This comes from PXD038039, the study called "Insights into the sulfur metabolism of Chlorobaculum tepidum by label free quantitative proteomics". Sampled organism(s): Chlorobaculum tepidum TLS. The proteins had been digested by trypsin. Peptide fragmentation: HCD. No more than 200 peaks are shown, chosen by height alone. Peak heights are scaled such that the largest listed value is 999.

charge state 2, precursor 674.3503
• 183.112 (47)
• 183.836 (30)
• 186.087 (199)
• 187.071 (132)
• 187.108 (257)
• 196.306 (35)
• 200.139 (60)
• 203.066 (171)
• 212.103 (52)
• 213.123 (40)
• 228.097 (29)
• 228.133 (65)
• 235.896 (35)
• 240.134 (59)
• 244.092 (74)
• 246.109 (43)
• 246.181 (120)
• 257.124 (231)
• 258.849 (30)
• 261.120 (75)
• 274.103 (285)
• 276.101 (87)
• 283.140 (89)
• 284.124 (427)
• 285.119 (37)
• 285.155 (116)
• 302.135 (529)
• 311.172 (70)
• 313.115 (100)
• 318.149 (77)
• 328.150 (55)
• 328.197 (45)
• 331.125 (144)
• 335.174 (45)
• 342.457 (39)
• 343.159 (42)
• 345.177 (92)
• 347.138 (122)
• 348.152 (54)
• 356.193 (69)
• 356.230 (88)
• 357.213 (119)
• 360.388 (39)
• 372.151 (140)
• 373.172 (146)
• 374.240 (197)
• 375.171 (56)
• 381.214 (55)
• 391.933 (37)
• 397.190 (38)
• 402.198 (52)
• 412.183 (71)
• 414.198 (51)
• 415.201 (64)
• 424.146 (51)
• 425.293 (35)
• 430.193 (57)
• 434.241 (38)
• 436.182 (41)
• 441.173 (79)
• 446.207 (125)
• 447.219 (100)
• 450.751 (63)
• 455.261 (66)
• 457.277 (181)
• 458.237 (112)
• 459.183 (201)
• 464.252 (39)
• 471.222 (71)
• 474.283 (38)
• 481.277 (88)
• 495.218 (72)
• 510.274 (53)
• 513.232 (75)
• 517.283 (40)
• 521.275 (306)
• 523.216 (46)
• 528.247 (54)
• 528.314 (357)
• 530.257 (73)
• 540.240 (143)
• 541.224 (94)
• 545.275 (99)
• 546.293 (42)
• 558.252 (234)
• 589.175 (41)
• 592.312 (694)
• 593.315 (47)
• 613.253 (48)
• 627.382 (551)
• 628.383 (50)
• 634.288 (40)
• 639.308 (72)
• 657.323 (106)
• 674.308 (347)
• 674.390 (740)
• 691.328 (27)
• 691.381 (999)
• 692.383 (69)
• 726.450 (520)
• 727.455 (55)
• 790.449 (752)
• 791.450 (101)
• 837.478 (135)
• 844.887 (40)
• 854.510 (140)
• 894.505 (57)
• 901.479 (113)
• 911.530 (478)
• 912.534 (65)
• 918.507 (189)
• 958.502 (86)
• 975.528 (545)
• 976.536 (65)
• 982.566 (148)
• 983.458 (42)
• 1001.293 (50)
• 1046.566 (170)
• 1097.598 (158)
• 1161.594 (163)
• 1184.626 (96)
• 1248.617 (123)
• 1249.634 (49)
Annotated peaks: y6 (691.381); y7 (790.449); y5 (592.312); y6-CH4SO (627.382); y9 (975.528); b3 (302.135); y7-CH4SO (726.450); y9-CH4SO (911.530); b3-H2O (284.124); y5-CH4SO (528.314); y4 (521.275); int SDA (274.103); b2 (187.108); b6 (558.252); int AGQ (257.124); int GQ (186.087); y3 (374.240); y8 (918.507); y4-CH4SO (457.277); int SD (203.066); y10 (1046.566); y11 (1161.594); y11-CH4SO (1097.598); y10-CH4SO (982.566); b4 (373.172); int SDAG (331.125); b6-H2O (540.240); int DAGQ (372.151); y8-CH4SO (854.510); int DA (187.071); int VAM(ox)Q (446.207); y12 (1248.617); int AM(ox)Q (347.138); y2 (246.181); y3-NH3 (357.213); int GQV (285.155); y8-NH3 (901.479); b7 (657.323); y7 13C (791.450); y12-CH4SO (1184.626); b6-NH3 (541.224); a4 (345.177); y3-H2O (356.230); int M(ox)Q (276.101); y9-NH3 (958.502); int VAM(ox) (318.149); int DAG (244.092); a6 (530.257); b7-H2O (639.308); b5-H2O (412.183); int AGQV (356.193); y6 13C (692.383); y9 13C (976.536); y9-CH4SO 13C (912.534); int QV (228.133); int QV-CO (200.139); b5 (430.193); int M(ox)QV (375.171); y7-CH4SO 13C (727.455); a5 (402.198); y6-CH4SO 13C (628.383); y5 13C (593.315)
Ranked matches:
* VSDAGQVVAM(ox)QVK [0.99]
Theoretical neutral mass: 1346.6864 Da
Matched intensity: 73%
From protein: Co-chaperonin GroES (groES, Q8KF03)
Protein positions: 48-60
Taxon: Chlorobaculum tepidum
Measured neutral mass: 1346.686 Da
Stretches of unproven order: V12-K13